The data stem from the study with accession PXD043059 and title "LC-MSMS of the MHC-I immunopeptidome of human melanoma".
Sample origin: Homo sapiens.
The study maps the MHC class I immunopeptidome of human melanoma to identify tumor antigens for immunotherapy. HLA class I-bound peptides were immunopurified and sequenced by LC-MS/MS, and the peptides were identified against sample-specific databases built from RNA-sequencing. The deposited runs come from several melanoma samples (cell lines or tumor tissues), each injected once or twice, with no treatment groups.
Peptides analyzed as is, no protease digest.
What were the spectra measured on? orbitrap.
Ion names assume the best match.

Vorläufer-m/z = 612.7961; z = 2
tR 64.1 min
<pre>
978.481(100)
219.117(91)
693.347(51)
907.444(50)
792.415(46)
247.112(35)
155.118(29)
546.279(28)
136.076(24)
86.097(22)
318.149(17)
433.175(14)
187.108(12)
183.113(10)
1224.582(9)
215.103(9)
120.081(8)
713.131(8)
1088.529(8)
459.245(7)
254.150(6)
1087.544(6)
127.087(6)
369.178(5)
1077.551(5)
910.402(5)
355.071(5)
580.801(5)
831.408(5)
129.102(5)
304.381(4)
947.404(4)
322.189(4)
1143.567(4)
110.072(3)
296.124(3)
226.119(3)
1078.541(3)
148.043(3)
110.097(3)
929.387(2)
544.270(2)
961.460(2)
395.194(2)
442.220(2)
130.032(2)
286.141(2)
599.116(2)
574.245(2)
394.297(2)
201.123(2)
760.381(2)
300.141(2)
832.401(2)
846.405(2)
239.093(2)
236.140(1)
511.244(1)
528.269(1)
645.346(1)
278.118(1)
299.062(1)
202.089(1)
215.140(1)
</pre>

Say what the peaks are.
322.19 y2; 459.25 y3; 546.28 y4; 693.35 y5; 792.42 y6; 907.44 y7; 978.48 y8; 1077.55 y9; 247.11 b2; 318.15 b3; 433.18 b4; 442.22 y3-NH3; 528.27 y4-H2O; 961.46 y8-NH3; 183.11 b2-CH4SO; 254.15 b3-CH4SO; 300.14 b3-H2O; 369.18 b4-CH4SO; 219.12 a2; 580.80 precursor-CH4SO++; 1224.58 precursor; 187.11 int DV-CO; 215.10 int DV; 286.14 int VAD; 110.07 imm(H); 120.08 imm(F)

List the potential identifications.
M[Oxidation]VADVFSHRF
ID confidence: 0.99

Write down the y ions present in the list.
y2, y3, y4, y5, y6, y7, y8 and y9.

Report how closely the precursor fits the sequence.
The m/z should be 612.7951 in theory, so the error is +1.6 ppm.

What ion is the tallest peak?
Ion y8 is the peak at m/z 978.481: the last 8 residues (ADVFSHRF), charge 1+.

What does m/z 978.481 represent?
Ion: y8. m/z: 978.481. Corresponds to the last 8 residues (ADVFSHRF), charge 1+.